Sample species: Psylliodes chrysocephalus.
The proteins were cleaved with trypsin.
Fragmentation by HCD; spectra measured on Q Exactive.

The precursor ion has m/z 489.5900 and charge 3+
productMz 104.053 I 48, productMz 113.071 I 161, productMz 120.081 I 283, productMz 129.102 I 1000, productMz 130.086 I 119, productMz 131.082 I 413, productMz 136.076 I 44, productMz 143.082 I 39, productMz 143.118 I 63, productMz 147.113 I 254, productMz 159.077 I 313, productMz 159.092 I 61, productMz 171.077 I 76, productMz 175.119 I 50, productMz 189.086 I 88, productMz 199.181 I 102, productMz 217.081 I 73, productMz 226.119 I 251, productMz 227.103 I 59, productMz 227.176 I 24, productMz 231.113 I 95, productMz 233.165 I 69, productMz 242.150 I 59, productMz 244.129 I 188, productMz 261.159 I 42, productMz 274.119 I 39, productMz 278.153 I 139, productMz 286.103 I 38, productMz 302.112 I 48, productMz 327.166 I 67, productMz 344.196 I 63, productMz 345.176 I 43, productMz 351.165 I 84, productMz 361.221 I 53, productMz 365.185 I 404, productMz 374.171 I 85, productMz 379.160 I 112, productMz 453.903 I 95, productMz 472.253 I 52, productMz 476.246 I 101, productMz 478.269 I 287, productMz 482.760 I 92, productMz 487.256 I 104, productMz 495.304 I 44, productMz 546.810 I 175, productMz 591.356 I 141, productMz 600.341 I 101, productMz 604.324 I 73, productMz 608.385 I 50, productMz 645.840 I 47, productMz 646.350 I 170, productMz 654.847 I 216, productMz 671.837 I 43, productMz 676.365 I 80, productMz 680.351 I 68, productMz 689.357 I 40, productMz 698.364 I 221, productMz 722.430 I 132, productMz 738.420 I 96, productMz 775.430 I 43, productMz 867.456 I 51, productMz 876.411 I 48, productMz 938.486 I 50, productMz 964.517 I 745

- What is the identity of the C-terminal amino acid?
  K (lysine).

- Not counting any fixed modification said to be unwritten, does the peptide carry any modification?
  No.

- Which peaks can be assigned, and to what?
  147.113: y_1+ +K, 278.153: y_2+ +M, 365.185: y_3+ +S, 478.269: y_4+ +I, 591.356: y_5+ +L, 738.420: y_6+ +F, 964.517: y_8+ +PE, 482.760: y_8++, 546.810: y_9++ +K, 604.324: y_10++ +D, 654.847: y_11++ +T, 698.364: y_12++ +S, 159.077: b_2+ +AS, 876.411: b_8+, 129.102: y_1-H2O+, 130.086: y_1-NH3+, 645.840: y_11-H2O++, 689.357: y_12-H2O++, 131.082: a_2+, 171.077: internal ST-H2O, 189.086: internal ST, 199.181: internal LI-CO, 217.081: internal TD, 227.103: internal PE, 227.176: internal LI, 233.165: internal FL-CO, 244.129: internal DK, 261.159: internal FL, 327.166: internal TDK-H2O, 345.176: internal TDK, 374.171: internal PEF, 487.256: internal PEFL, 600.341: internal PEFLI, 104.053: Imm-M, 120.081: Imm-F

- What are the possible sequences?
  * ASTDKPEFLISMK | high, 99%

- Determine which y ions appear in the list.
  y1, y2, y3, y4, y5, y6, y8, y9, y10, y11 and y12.

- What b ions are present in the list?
  b2 and b8.

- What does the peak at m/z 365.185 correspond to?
  Assignment for m/z 365.185: y_3+, i.e. the last 3 residues (SMK), charge 1+.

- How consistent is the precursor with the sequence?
  By calculation the m/z is 489.5902, which means an error of -0.3 ppm.